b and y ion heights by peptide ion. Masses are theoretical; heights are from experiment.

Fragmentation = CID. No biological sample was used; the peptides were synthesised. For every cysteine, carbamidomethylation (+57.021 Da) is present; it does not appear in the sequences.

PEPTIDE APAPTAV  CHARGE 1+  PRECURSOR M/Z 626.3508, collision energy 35
189.123 30 y2
240.134 300 b3
387.224 100 y4
438.235 270 b5
458.261 420 y5
509.272 999 b6
555.314 90 y6

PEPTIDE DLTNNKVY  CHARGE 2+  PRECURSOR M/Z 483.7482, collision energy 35
182.081 490 y1
229.118 120 b2
281.150 40 y2
330.166 40 b3
369.693 180 y6++
393.211 220 b7++
409.245 20 y3
426.235 120 y7++
444.209 20 b4
523.287 30 y4
558.252 10 b5
637.330 70 y5
686.347 100 b6
738.378 250 y6
785.415 999 b7

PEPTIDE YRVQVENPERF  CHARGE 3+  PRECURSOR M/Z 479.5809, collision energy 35
166.086 454 y1
226.119 61 y3++
274.645 363 y4++
322.187 61 y2
323.687 999 b5++
331.666 303 y5++
388.208 848 b6++
396.188 91 y6++
419.240 151 b3
445.230 696 b7++
445.722 424 y7++
451.230 151 y3
509.751 30 y8++
547.299 151 b4
548.283 757 y4
558.278 91 b9++
559.285 121 y9++
636.328 333 b10++
637.336 242 y10++
646.367 212 b5
662.326 454 y5
775.410 242 b6
791.368 30 y6
889.453 91 b7
890.437 91 y7

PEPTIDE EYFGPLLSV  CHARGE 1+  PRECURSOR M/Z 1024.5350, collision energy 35
497.203 20 b4
528.339 190 y5
585.361 130 y6
707.340 130 b6
732.429 160 y7
820.424 999 b7
895.492 20 y8
907.456 719 b8